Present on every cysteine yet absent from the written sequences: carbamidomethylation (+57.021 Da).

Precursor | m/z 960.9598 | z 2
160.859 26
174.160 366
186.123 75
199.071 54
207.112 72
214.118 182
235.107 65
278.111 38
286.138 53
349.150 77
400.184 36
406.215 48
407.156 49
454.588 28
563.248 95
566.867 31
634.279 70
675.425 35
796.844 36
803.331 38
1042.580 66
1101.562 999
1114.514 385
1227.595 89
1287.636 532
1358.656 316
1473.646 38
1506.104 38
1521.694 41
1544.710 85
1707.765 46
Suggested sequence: GDINYAWPT[Formyl]AEVAVMGAK
Reliability: 35%
Next best: none of these [65%]
Marked peaks: 207.112 = int. YA-CO, 235.107 = int. YA, 278.111 = int. NY, 286.138 = b3, 349.150 = int. NYA, 400.184 = b4, 406.215 = y4, 563.248 = b5, 634.279 = b6, 803.331 = b7-NH3, 1101.562 = y11, 1287.636 = y12, 1358.656 = y13

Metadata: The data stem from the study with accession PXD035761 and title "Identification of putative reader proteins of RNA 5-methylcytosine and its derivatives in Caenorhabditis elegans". Taxon: Caenorhabditis elegans. Sample details: material: whole worm lysate, RNA bait pulldown; time: gravid adult; medium: NGM plates with E. coli HB101. Protease: trypsin. Acquired on Q Exactive. Fragments with a clear isotope pattern were recalculated as singly charged ions.